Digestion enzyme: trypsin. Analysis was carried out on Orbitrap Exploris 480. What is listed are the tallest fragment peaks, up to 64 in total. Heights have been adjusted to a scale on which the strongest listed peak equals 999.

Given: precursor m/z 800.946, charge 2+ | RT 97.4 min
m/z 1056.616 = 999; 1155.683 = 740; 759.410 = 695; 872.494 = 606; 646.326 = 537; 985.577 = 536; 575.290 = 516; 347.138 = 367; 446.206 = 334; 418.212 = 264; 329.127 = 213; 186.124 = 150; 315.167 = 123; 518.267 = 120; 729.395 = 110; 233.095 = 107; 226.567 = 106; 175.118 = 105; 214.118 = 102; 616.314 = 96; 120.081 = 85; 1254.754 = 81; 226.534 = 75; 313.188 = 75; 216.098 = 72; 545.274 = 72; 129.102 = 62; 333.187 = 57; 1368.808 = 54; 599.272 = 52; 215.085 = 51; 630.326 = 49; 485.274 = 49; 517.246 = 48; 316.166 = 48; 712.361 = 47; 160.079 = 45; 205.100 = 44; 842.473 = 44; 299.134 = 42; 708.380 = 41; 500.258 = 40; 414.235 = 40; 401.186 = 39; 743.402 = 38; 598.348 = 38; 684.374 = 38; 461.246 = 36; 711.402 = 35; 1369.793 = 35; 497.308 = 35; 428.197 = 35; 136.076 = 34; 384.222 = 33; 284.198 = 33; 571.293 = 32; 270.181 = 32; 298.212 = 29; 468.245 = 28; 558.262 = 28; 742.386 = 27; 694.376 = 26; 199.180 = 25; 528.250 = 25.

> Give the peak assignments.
{"175.118": "y1", "186.124": "int NV-CO", "205.100": "a2", "214.118": "int NV", "215.085": "b2-H2O", "216.098": "int TN", "233.095": "b2", "270.181": "int VVA", "284.198": "int VAL", "298.212": "int ALI", "313.188": "int NVV", "315.167": "int TNV", "329.127": "b3-H2O", "333.187": "y3", "347.138": "b3", "384.222": "int NVVA", "414.235": "int TNVV", "418.212": "a4", "428.197": "b4-H2O", "446.206": "b4", "461.246": "y4", "500.258": "y5-H2O", "518.267": "y5", "528.250": "b5-NH3", "545.274": "b5", "558.262": "y6-NH3", "575.290": "y6", "616.314": "b6", "646.326": "y7", "729.395": "b7", "742.386": "y8-NH3", "759.410": "y8", "842.473": "b8", "872.494": "y9", "985.577": "y10", "1056.616": "y11", "1155.683": "y12", "1254.754": "y13"}

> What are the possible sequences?
MTNVVALILAGGQGTR, confident, 99%

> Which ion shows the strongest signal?
That peak, m/z 1056.616, is y11: the last 11 residues (ALILAGGQGTR), charge 1+.

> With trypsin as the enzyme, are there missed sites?
None present.